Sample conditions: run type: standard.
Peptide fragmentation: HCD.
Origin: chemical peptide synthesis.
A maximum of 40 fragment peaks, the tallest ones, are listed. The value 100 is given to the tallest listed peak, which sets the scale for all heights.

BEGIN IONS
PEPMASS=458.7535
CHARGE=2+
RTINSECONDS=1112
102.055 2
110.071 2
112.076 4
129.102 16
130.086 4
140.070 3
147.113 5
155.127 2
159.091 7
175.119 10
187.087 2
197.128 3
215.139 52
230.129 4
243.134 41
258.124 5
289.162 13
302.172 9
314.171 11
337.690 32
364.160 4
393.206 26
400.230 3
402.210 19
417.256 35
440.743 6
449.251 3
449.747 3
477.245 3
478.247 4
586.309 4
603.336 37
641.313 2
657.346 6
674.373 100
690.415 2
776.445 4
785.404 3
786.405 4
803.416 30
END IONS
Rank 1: LEAWKNR
Certainty: secure
Modifications: none
Chemical formula: C41H65N13O11
Intensity explained: 86%
Bond coverage: 6 of 6
Order not fixed by the main ion series: none
Identified fragments: 102.055 [Imm-E]; 159.091 [Imm-W]; 175.119 [y1]; 215.139 [a2]; 230.129 [internal-AW-CO]; 243.134 [b2]; 258.124 [internal-AW]; 289.162 [y2]; 302.172 [y4++]; 314.171 [b3]; 337.690 [y5++]; 393.206 [y6-H2O++]; 400.230 [y3-NH3]; 402.210 [y6++]; 417.256 [y3]; 449.747 [p-H2O++]; 586.309 [y4-NH3]; 603.336 [y4]; 657.346 [y5-NH3]; 674.373 [y5]; 785.404 [y6-H2O]; 803.416 [y6]